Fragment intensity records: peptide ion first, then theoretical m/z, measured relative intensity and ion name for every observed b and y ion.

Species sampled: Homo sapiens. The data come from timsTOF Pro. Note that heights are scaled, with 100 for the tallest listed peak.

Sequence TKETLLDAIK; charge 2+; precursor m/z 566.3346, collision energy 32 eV
230.150 21 b2
260.197 15 y2
331.234 23 y3
359.193 20 b3
446.261 18 y4
460.240 18 b4
559.345 30 y5
573.324 56 b5
672.429 24 y6
686.408 18 b6
773.477 68 y7
801.435 18 b7
872.472 15 b8
902.519 100 y8
985.556 33 b9
1030.614 11 y9

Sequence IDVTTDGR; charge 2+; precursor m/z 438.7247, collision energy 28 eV
229.118 53 b2
232.140 81 y2
347.167 61 y3
448.215 68 y4
549.263 88 y5
648.331 65 y6
763.358 100 y7

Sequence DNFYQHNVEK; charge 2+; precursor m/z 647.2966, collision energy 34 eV
230.077 48 b2
377.146 49 b3
489.267 100 y4
626.326 88 y5
754.384 45 y6
917.448 73 y7
1018.438 75 b8
1147.480 99 b9

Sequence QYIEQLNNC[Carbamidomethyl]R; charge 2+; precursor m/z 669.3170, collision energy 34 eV
563.235 81 y4
676.320 28 y5
804.378 30 y6
933.421 100 y7
1046.505 49 y8

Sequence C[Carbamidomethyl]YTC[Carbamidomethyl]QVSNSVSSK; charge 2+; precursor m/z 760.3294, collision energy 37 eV
321.177 15 y3
324.101 24 b2
425.149 67 b3
507.277 14 y5
585.180 17 b4
621.320 23 y6
708.352 100 y7
713.238 15 b5
807.421 31 y8
812.307 14 b6
899.339 13 b7
935.479 20 y9
1095.510 23 y10
1100.414 9 b9
1196.558 26 y11
1286.514 11 b11

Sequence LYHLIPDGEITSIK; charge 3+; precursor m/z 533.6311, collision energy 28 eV
347.229 42 y3
414.214 45 b3
448.277 60 y4
480.256 100 y9²⁺
527.298 56 b4
561.361 53 y5
576.308 57 b10²⁺
640.382 54 b5
690.403 51 y6
747.425 70 y7
862.452 63 y8
959.504 37 y9
1038.526 41 b9

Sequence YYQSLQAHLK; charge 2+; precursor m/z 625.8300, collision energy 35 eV
327.134 30 b2
397.256 50 y3
455.193 14 b3
468.293 58 y4
596.352 22 y5
709.436 40 y6
783.367 17 b6
796.468 69 y7
924.526 100 y8
991.463 33 b8
1087.589 20 y9
1104.547 16 b9

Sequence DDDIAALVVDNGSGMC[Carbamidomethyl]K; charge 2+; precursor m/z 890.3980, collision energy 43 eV
346.088 52 b3
459.172 100 b4
495.205 87 y4
530.209 47 b5
582.237 41 y5
601.246 87 b6
639.259 50 y6
714.330 76 b7
753.302 38 y7
813.399 62 b8
868.329 65 y8
967.397 69 y9
1066.466 62 y10
1179.550 80 y11
1198.559 37 b12
1250.587 51 y12
1321.624 33 y13

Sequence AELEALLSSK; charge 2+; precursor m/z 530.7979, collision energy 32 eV
314.171 21 b3
321.177 31 y3
434.261 41 y4
443.214 18 b4
514.251 10 b5
547.345 44 y5
618.382 100 y6
627.335 14 b6
747.425 88 y7
860.509 54 y8
989.551 29 y9

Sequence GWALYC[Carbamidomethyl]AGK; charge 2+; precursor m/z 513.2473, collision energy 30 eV
244.108 89 b2
275.171 66 y3
315.145 13 b3
598.265 86 y5
711.349 82 y6
782.387 100 y7